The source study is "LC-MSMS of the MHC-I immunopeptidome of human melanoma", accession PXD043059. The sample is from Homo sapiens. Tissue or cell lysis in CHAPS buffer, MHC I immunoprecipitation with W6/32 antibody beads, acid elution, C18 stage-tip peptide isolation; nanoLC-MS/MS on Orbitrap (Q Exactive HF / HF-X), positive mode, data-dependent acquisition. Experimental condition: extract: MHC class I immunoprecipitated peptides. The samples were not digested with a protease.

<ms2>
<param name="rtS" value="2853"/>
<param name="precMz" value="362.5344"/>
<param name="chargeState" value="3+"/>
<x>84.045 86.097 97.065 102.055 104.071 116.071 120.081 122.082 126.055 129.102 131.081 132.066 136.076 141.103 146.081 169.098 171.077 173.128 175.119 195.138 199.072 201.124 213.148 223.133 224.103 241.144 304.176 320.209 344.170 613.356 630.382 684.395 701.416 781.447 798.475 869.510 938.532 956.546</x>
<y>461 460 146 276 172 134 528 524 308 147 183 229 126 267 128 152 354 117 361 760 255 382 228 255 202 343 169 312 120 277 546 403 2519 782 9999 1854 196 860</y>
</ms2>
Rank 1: ESAPAWRLR
Confidence in the match: 99%
Mods: none; Molecular formula: C48H76N16O13; Theoretical neutral mass: 1084.5778 Da; Precursor error: +3.3 ppm; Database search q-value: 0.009; From protein: Programmed cell death protein 2 (PDCD2, Q16342); Residues: 15-23; Organism: Homo sapiens; Order taken from the database: W6-L8
Peaks accounted for: 84.045 (imm(E-H2O)); 86.097 (imm(L/I)); 102.055 (a1); 141.103 (internal AP-CO); 169.098 (internal AP); 175.119 (y1); 199.072 (b2-H2O); 613.356 (y4-NH3); 630.382 (y4); 684.395 (y5-NH3); 701.416 (y5); 781.447 (y6-NH3); 798.475 (y6); 869.510 (y7); 938.532 (y8-H2O); 956.546 (y8)